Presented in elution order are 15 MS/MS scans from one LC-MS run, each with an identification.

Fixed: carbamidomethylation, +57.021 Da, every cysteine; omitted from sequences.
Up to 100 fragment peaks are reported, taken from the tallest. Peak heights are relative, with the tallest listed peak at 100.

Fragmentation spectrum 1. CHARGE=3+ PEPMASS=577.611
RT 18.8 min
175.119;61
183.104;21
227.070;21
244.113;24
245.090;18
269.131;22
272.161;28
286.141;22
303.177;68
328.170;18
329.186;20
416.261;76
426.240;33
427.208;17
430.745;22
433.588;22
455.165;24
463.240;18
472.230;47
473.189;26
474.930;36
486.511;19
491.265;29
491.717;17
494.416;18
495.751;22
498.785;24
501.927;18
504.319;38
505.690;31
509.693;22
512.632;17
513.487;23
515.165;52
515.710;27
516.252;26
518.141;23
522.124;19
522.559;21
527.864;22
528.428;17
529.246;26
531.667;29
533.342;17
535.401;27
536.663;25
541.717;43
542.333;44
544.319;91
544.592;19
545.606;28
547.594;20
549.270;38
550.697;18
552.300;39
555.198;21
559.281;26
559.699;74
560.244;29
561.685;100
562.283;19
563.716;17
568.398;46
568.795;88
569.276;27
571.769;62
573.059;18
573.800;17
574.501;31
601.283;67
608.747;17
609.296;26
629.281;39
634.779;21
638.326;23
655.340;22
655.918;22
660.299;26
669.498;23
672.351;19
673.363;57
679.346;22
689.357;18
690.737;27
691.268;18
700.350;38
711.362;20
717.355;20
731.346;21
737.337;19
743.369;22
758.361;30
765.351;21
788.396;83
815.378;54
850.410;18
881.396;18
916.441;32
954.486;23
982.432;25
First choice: VKEDEVDQDEQIQR
Estimated confidence: 99%
Other possibilities: none close
Backbone bonds with an ion: 10 of 13; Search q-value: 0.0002; Measured neutral mass: 1729.811 Da
Interpreted peaks:
175.119 → y1
303.177 → y2
416.261 → y3
473.189 → int. EDEV
544.319 → y4
544.592 → y13³⁺
601.283 → b5
672.351 → a6
673.363 → y5
700.350 → b6
788.396 → y6
815.378 → b7
916.441 → y7

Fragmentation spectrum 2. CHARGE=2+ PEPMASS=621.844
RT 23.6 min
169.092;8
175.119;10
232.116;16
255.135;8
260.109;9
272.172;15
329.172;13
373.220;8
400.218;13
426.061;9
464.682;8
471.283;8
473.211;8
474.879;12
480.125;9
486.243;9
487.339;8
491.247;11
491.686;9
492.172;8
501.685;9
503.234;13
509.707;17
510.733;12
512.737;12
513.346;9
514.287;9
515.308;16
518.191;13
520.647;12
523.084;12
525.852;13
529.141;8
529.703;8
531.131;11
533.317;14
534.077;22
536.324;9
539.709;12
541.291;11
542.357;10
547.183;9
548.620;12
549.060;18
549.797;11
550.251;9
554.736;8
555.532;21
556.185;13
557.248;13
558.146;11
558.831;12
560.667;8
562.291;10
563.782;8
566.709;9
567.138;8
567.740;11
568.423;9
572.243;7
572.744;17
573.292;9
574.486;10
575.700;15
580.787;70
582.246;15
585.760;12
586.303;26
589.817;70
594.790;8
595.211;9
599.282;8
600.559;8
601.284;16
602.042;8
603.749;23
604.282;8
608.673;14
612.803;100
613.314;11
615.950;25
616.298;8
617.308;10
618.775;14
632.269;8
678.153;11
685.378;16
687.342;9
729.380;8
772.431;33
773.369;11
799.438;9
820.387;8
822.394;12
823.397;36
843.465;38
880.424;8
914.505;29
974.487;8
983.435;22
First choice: LSQAASVAAATPR
Estimated confidence: 90%
Other possibilities: none close
Backbone bonds with an ion: 7 of 12; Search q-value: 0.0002; Measured neutral mass: 1241.673 Da
Interpreted peaks:
175.119 → y1
272.172 → y2
373.220 → y3
400.218 → b4
772.431 → y8
799.438 → b9
843.465 → y9
914.505 → y10

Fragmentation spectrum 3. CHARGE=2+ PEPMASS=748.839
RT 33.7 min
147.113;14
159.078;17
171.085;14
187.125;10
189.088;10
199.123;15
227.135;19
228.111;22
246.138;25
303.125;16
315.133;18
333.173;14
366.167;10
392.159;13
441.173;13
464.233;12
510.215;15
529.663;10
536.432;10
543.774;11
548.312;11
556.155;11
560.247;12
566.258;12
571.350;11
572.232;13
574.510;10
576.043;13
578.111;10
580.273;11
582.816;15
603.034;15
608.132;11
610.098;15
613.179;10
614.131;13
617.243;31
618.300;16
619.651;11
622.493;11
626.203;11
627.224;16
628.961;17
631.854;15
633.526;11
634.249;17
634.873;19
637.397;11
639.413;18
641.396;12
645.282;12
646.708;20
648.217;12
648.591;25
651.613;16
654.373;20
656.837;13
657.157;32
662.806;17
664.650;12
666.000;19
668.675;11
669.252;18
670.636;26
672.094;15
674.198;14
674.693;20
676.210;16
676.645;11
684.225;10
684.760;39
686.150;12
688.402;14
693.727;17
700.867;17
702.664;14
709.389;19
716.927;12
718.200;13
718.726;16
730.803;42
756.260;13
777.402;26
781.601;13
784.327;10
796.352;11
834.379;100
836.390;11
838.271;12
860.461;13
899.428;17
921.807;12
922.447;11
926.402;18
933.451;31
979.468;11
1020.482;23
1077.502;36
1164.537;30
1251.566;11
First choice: ASSSSGSVGPSEMWK
Estimated confidence: 99%
Other possibilities: none close
Backbone bonds with an ion: 9 of 14; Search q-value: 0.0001; Measured neutral mass: 1495.663 Da
Interpreted peaks:
147.113 → y1
159.078 → b2
315.133 → b4-H2O
464.233 → y3
645.282 → b8-H2O
834.379 → y7
933.451 → y8
1020.482 → y9
1077.502 → y10
1164.537 → y11
1251.566 → y12

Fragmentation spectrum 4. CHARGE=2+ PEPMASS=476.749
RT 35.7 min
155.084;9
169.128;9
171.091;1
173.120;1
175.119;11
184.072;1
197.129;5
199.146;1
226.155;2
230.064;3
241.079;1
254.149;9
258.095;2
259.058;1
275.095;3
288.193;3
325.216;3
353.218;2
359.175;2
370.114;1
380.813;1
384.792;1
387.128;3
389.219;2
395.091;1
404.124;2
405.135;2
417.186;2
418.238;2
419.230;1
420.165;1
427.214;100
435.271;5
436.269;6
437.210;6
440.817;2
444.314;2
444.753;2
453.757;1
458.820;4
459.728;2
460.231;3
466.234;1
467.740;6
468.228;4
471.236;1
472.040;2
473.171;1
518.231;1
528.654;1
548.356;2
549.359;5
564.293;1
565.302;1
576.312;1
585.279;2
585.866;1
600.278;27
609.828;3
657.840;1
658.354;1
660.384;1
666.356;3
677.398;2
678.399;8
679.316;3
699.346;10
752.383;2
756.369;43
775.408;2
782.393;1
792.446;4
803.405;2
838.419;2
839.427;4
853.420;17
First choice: VPGVYFDR
Estimated confidence: 99%
Other possibilities: none close
Backbone bonds with an ion: 6 of 7; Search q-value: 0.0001; Measured neutral mass: 951.483 Da
Interpreted peaks:
175.119 → y1
197.129 → b2
226.155 → a3
254.149 → b3
353.218 → b4
427.214 → y7²⁺
437.210 → y3
467.740 → precursor-H2O²⁺
600.278 → y4
699.346 → y5
756.369 → y6
853.420 → y7

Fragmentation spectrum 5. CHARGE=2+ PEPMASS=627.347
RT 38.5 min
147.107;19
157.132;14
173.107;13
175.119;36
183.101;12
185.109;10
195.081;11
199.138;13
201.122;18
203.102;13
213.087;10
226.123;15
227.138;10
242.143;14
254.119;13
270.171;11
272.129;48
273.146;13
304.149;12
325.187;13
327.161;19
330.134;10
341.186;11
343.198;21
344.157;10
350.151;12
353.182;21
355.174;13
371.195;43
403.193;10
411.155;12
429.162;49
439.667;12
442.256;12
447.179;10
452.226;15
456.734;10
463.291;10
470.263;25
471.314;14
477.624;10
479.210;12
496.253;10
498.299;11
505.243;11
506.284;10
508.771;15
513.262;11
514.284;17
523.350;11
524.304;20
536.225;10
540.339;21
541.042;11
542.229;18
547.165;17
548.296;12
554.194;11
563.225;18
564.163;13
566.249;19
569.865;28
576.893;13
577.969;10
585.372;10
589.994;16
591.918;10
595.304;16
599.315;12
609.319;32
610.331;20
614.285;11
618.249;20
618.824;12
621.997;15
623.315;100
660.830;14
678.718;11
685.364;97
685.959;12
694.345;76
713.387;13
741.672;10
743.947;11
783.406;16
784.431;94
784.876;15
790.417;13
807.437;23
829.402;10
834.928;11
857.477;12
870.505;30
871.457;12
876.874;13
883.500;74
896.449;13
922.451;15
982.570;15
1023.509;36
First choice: EAAVVVGPLQDR
Estimated confidence: 90%
Other possibilities: none close
Backbone bonds with an ion: 5 of 11; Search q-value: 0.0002; Measured neutral mass: 1252.679 Da
Interpreted peaks:
175.119 → y1
272.129 → b3
343.198 → a4
353.182 → b4-H2O
371.195 → b4
442.256 → y8²⁺
470.263 → b5
610.331 → y5-H2O
685.364 → y6
784.431 → y7
883.500 → y8
982.570 → y9

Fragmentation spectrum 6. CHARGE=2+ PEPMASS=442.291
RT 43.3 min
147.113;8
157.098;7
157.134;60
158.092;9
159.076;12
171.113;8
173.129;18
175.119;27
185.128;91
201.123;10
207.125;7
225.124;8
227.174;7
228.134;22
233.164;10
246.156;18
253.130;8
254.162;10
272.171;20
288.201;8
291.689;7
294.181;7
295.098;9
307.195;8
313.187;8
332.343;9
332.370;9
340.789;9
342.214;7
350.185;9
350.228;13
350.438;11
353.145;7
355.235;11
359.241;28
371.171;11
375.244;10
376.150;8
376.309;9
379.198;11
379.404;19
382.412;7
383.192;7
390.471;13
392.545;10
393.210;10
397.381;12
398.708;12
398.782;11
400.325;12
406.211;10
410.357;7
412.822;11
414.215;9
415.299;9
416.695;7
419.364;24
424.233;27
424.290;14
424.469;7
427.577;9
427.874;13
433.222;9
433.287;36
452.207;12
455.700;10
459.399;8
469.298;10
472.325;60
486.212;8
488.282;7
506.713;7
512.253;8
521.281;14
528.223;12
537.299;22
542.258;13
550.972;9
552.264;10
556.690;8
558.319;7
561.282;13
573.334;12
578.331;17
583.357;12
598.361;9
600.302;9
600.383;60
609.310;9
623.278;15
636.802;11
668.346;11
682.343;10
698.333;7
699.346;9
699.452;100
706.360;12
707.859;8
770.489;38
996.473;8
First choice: LAVQLLAR
Estimated confidence: 99%
Other possibilities: none close
Backbone bonds with an ion: 7 of 7; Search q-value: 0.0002; Measured neutral mass: 882.567 Da
Interpreted peaks:
157.134 → a2
158.092 → y1-NH3
175.119 → y1
185.128 → b2
246.156 → y2
342.214 → y3-NH3
350.228 → y6²⁺
355.235 → int. QLL
359.241 → y3
433.287 → precursor-H2O²⁺
472.325 → y4
583.357 → y5-NH3
600.383 → y5
699.452 → y6
770.489 → y7

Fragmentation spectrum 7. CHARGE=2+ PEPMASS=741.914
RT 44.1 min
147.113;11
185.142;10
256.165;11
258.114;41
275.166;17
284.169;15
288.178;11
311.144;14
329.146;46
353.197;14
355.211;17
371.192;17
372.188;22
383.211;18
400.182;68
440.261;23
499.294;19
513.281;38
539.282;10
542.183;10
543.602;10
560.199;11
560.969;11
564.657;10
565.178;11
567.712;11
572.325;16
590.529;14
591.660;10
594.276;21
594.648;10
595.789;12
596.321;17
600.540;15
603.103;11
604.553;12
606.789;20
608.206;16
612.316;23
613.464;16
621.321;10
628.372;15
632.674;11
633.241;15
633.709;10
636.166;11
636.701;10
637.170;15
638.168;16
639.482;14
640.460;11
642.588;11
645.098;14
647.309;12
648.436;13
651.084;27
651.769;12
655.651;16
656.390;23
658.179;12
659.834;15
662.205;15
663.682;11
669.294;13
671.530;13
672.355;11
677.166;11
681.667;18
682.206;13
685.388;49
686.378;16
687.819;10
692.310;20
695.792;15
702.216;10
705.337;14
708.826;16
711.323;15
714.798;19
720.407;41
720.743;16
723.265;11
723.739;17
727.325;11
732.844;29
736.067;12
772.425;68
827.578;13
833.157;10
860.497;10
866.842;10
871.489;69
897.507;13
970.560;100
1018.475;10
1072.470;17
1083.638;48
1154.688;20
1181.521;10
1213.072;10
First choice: AADAAIVVSPEAIQK
Estimated confidence: 99%
Other possibilities: none close
Backbone bonds with an ion: 8 of 14; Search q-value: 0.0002; Measured neutral mass: 1481.813 Da
Interpreted peaks:
147.113 → y1
256.165 → int. AAI
275.166 → y2
329.146 → b4
371.192 → int. DAAI
372.188 → a5
400.182 → b5
539.282 → int. PEAIQ
685.388 → y6
772.425 → y7
871.489 → y8
970.560 → y9
1083.638 → y10
1154.688 → y11

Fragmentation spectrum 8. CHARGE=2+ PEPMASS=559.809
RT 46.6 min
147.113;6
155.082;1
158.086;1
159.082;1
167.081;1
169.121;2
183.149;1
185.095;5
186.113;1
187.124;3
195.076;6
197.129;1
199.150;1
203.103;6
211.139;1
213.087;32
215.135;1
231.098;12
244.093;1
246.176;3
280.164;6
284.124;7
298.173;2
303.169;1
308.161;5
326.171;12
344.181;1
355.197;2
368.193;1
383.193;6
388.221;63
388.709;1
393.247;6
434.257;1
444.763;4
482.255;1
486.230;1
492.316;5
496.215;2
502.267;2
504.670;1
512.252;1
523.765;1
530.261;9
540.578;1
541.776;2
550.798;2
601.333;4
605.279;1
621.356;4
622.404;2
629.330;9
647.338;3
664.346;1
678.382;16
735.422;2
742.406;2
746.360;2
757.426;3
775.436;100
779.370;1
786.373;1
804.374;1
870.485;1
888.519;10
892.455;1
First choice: ETLPGEVFVK
Estimated confidence: 99%
Other possibilities: none close
Backbone bonds with an ion: 7 of 9; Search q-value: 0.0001; Measured neutral mass: 1117.603 Da
Interpreted peaks:
147.113 → y1
155.082 → int. PG
203.103 → a2
213.087 → b2-H2O
231.098 → b2
284.124 → int. PGE
326.171 → b3-H2O
344.181 → b3
383.193 → int. PGEV
388.221 → y7²⁺
393.247 → y3
444.763 → y8²⁺
492.316 → y4
530.261 → int. PGEVF
550.798 → precursor-H2O²⁺
621.356 → y5
629.330 → int. PGEVFV
678.382 → y6
757.426 → y7-H2O
775.436 → y7
888.519 → y8

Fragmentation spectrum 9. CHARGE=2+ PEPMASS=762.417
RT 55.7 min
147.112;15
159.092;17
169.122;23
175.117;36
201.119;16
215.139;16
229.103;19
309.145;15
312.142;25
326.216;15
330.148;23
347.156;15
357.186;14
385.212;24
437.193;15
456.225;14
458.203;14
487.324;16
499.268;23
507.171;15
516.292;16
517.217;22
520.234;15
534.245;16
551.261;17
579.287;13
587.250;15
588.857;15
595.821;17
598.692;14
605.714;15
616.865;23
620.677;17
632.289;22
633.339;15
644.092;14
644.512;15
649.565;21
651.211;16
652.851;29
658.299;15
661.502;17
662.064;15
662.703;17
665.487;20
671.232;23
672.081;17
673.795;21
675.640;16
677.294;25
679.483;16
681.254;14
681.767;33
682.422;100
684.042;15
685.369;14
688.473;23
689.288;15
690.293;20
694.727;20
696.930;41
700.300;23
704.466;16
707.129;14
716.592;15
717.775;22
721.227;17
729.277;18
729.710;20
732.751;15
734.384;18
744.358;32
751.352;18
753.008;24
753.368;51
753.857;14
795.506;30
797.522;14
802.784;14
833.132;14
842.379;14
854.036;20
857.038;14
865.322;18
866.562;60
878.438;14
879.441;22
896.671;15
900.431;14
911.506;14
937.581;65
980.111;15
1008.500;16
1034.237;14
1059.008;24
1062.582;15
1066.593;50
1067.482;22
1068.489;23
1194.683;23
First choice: MPTQEAALPLSPIR
Estimated confidence: 99%
Other possibilities: none close
Backbone bonds with an ion: 8 of 13; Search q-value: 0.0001; Measured neutral mass: 1522.819 Da
Interpreted peaks:
175.117 → y1
229.103 → b2
312.142 → b3-H2O
330.148 → b3
458.203 → b4
587.250 → b5
658.299 → b6
682.422 → y6
795.506 → y7
866.562 → y8
937.581 → y9
1194.683 → y11

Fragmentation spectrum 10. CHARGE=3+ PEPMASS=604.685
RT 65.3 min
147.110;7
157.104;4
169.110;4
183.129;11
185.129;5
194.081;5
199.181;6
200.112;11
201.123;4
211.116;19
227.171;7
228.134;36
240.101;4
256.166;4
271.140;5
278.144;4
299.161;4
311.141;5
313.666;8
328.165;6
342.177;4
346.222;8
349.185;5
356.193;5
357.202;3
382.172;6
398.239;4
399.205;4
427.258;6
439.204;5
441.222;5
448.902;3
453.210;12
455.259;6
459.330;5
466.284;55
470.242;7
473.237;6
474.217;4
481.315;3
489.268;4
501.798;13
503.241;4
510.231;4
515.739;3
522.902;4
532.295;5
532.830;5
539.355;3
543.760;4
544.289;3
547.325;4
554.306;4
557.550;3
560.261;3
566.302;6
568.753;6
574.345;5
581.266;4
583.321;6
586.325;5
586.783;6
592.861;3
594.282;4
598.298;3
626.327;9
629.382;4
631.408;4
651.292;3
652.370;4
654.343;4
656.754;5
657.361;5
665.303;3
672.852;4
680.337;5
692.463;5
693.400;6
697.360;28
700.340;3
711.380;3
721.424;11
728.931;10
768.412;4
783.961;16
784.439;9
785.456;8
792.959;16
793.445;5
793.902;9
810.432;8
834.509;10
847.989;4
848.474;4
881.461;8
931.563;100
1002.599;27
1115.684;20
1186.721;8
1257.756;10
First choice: VQQAQAALAPLFDLAKK
Estimated confidence: 99%
Other possibilities: none close
Backbone bonds with an ion: 11 of 16; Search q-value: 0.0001; Measured neutral mass: 1811.033 Da
Interpreted peaks:
147.110 → y1
185.129 → int. AL
228.134 → b2
256.166 → int. AAL
271.140 → int. AQA
342.177 → int. AQAA
356.193 → b3
459.330 → y4
466.284 → y8²⁺
473.237 → int. PLFD
489.268 → int. LFDL
501.798 → y9²⁺
586.325 → int. PLFDL
626.327 → b6
629.382 → y12²⁺
657.361 → int. PLFDLA
680.337 → b7-NH3
697.360 → b7
721.424 → y6
728.931 → y14²⁺
783.961 → y15-H2O²⁺
784.439 → y15-NH3²⁺
792.959 → y15²⁺
834.509 → y7
847.989 → y16-H2O²⁺
848.474 → y16-NH3²⁺
931.563 → y8
1002.599 → y9
1115.684 → y10
1186.721 → y11
1257.756 → y12

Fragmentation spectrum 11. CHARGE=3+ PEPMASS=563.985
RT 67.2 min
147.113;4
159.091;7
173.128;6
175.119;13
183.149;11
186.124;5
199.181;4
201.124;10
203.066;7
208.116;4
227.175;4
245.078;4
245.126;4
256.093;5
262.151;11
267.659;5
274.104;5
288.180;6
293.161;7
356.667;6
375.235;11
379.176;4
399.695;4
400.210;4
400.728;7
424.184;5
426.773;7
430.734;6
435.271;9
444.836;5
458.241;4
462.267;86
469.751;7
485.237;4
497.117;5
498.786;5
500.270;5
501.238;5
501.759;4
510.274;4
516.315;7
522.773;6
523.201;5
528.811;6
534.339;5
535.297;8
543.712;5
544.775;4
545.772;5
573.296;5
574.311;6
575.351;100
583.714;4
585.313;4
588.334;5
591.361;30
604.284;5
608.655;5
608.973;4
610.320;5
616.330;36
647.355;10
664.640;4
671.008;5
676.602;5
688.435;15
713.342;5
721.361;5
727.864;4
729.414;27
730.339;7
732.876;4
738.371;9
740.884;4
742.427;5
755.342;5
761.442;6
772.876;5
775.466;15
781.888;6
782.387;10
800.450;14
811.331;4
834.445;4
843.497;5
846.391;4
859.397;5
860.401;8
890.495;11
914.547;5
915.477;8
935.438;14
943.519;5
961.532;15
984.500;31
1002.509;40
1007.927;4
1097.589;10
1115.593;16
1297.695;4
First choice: KGETSLLADSLLSLSR
Estimated confidence: 99%
Other possibilities: none close
Backbone bonds with an ion: 11 of 15; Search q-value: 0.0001; Measured neutral mass: 1688.933 Da
Interpreted peaks:
173.128 → int. SL-CO
175.119 → y1
186.124 → b2
199.181 → int. LL-CO
201.124 → int. SL
203.066 → int. DS
227.175 → int. LL
245.126 → y2-NH3
256.093 → int. ADS-H2O
262.151 → y2
274.104 → int. ADS
288.180 → y5²⁺
375.235 → y3
400.728 → b8²⁺
458.241 → b9²⁺
462.267 → y4
485.237 → b5-H2O
501.759 → b10²⁺
528.811 → y10-H2O²⁺
575.351 → y5
588.334 → a6
616.330 → b6
688.435 → y6
729.414 → b7
775.466 → y7
800.450 → b8
890.495 → y8
915.477 → b9
943.519 → y9-H2O
961.532 → y9
984.500 → b10-H2O
1002.509 → b10
1097.589 → b11-H2O
1115.593 → b11
1297.695 → b13-H2O

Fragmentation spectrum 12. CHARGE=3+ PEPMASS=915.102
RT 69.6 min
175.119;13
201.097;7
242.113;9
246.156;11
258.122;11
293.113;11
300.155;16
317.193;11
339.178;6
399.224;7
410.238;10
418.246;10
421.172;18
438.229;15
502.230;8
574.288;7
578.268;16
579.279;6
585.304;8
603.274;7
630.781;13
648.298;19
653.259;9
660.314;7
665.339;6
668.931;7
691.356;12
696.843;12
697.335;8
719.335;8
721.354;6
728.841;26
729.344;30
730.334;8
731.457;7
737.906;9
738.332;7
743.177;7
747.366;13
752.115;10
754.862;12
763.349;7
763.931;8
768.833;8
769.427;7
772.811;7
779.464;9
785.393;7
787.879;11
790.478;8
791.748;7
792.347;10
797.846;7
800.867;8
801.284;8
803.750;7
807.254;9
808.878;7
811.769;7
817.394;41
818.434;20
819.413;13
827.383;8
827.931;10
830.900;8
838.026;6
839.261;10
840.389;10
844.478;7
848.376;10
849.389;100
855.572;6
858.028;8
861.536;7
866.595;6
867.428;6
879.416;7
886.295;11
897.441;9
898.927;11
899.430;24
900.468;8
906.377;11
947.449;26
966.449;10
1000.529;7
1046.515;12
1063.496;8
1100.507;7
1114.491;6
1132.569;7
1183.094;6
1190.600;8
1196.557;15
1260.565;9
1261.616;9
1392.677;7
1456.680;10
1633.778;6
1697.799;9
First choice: GAYEQVVAEVPGSPVFM(ox)M(ox)QLCTAAR
Estimated confidence: 98%
Other possibilities: none close
Backbone bonds with an ion: 16 of 24; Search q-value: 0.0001; Measured neutral mass: 2742.284 Da
Interpreted peaks:
175.119 → y1
242.113 → int. PGS
246.156 → y2
300.155 → int. VAE
317.193 → y3
399.224 → int. VVAE
418.246 → y4
421.172 → b4
578.268 → y5
585.304 → int. PGSPVF
630.781 → y10²⁺
648.298 → b6
691.356 → y6
696.843 → y12-CH4SO²⁺
728.841 → y12²⁺
729.344 → y12²⁺+i
730.334 → b7-NH3
747.366 → b7
763.349 → y13-H2O²⁺
792.347 → y14-NH3²⁺
800.867 → y14²⁺
817.394 → y15-CH4SO²⁺
819.413 → y7
840.389 → y15-H2O²⁺
849.389 → y15²⁺
898.927 → y16²⁺
899.430 → y16²⁺+i
947.449 → b9
966.449 → y8
1046.515 → b10
1196.557 → y10-CH4SO
1260.565 → y10
1392.677 → y12-CH4SO
1456.680 → y12
1633.778 → y15-CH4SO

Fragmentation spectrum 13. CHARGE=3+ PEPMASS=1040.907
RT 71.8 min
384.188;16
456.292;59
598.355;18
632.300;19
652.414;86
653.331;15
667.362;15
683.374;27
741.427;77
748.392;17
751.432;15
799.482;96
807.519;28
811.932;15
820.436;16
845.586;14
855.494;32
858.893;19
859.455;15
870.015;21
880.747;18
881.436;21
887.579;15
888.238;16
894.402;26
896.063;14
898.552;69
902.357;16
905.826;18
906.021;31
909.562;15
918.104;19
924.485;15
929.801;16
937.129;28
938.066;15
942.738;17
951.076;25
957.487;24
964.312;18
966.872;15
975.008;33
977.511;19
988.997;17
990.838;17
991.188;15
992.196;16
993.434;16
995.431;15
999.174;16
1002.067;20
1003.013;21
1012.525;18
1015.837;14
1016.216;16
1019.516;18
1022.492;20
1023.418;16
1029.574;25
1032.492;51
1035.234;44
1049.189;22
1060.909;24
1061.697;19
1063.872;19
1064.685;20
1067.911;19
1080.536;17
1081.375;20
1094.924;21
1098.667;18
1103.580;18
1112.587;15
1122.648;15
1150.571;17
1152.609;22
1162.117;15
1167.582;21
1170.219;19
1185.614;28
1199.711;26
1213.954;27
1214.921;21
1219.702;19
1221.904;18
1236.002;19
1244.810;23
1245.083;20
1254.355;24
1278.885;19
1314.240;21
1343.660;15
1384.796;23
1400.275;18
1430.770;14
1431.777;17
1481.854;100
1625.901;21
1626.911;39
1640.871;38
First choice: QLKEVVASPVASASGAGSPGGATSLVFPVPIAR
Estimated confidence: 90%
Other possibilities: none close
Backbone bonds with an ion: 12 of 32; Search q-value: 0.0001; Measured neutral mass: 3119.699 Da
Interpreted peaks:
384.188 → int. PGGAT
456.292 → y4
598.355 → b5
652.414 → y6
741.427 → y15²⁺
751.432 → b7-NH3
799.482 → y7
820.436 → b18²⁺
855.494 → b8
898.552 → y8
1003.013 → b23-H2O²⁺
1035.234 → precursor-NH3³⁺
1098.667 → y10
1103.580 → b25-NH3²⁺
1122.648 → b11
1152.609 → b26-H2O²⁺
1199.711 → y11
1384.796 → y14
1431.777 → y31-NH3²⁺
1481.854 → y15
1625.901 → y17
1626.911 → y17+i

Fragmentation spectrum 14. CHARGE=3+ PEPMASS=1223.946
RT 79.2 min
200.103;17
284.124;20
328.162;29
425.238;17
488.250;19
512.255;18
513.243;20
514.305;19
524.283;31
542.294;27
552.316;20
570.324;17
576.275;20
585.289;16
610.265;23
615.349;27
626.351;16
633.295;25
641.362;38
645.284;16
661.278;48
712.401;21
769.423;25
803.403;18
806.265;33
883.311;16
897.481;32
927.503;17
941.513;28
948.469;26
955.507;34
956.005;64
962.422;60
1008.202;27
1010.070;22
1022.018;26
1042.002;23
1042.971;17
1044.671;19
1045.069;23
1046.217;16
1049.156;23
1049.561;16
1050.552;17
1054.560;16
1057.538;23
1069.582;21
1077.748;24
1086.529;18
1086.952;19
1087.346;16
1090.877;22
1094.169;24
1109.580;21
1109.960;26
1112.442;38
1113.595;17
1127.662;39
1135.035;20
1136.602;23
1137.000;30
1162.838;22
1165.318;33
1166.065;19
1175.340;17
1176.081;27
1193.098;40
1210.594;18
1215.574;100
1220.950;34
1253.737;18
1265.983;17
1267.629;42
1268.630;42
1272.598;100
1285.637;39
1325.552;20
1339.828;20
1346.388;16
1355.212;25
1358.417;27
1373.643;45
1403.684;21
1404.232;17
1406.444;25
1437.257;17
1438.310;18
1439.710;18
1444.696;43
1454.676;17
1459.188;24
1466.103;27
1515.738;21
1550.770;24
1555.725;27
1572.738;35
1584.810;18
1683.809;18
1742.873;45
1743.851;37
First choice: AQQTLVAGGASDSVPIMTSLGLQATGPRPGFGPGEASSG
Estimated confidence: 90%
Other possibilities: none close
Backbone bonds with an ion: 15 of 38; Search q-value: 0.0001; Measured neutral mass: 3668.816 Da
Interpreted peaks:
200.103 → b2
284.124 → int. PGE
328.162 → b3
513.243 → int. PGFGPG
524.283 → b5-H2O
542.294 → b5
641.362 → b6
661.278 → y8
712.401 → b7
769.423 → b8
897.481 → b10
962.422 → y11
1193.098 → y25²⁺
1215.574 → y13
1267.629 → b14-H2O
1268.630 → b14-H2O+i
1272.598 → y14
1285.637 → b14
1373.643 → y15
1444.696 → y16
1555.725 → y17-NH3
1572.738 → y17

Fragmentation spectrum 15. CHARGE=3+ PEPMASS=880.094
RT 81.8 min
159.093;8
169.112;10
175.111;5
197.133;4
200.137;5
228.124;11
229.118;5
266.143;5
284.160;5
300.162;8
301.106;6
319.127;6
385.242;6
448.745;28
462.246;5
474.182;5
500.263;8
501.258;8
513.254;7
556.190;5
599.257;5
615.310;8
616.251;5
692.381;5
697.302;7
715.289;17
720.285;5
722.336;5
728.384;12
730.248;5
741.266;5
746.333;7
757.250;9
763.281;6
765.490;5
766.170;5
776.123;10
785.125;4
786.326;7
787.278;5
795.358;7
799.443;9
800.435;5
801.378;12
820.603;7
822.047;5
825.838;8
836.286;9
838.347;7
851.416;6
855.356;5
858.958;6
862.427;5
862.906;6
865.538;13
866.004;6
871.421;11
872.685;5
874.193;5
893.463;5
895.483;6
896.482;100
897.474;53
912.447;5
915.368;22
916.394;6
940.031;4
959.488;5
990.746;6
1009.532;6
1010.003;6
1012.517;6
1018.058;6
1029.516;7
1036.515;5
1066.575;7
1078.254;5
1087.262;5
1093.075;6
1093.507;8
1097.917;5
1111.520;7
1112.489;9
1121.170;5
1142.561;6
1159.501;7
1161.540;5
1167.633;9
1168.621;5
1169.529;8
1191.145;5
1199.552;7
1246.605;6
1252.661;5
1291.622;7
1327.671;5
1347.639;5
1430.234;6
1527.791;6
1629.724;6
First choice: GGSDPDSVAEPVSLCTGIPALDDLPR
Estimated confidence: 90%
Other possibilities: none close
Backbone bonds with an ion: 12 of 25; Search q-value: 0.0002; Measured neutral mass: 2637.260 Da
Interpreted peaks:
284.160 → int. PVS
448.745 → y8²⁺
615.310 → y5
715.289 → b8
728.384 → y6
786.326 → b9
799.443 → y7
896.482 → y8
915.368 → b10
1066.575 → y10
1167.633 → y11
1327.671 → y12
1527.791 → y14
1629.724 → b17

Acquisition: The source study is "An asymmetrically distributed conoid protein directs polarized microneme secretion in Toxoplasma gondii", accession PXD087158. Organism: Toxoplasma gondii ME49. Recorded for this sample: extract: streptavidin enrichment of biotinylated proteins, in-gel tryptic digest. Proteolytic enzyme: trypsin.